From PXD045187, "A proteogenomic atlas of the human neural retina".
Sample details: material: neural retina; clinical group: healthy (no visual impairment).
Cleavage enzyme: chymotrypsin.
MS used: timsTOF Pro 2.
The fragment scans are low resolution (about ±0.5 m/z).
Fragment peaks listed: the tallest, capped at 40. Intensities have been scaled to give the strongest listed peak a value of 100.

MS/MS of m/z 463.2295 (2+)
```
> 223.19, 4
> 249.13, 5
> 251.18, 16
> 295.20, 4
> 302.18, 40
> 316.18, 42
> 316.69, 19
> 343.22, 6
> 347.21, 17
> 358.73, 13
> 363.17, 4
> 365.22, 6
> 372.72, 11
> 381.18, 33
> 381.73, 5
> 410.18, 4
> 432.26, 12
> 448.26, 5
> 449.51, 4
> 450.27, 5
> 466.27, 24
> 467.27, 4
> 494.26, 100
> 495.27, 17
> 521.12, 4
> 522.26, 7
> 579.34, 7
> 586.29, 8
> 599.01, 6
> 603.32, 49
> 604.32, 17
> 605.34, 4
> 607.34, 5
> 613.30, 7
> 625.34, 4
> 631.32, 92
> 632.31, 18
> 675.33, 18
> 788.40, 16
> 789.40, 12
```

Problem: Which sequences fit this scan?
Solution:
1. HLNEHLY (99%)

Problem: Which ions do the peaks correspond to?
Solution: b4 (494.26); b5 (631.32); b5^2+ (316.18); a4 (466.27); y5 (675.33); b5 13C (632.31); b3-H2O (347.21); b4 13C (495.27); y6 (788.40); b2 (251.18); y3 (432.26); b6^2+ (372.72); b5-H2O (613.30); b3 (365.22); a2 (223.19); y2 (295.20)

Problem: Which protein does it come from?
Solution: Calpain small subunit 1 (CAPNS1, P04632), residues 204 to 210.

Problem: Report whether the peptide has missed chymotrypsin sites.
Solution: Missed sites: 2, after L2 and L6.

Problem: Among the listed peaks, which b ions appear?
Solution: b2, b3, b4, b5 and b6.

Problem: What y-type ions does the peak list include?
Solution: y2, y3, y5 and y6.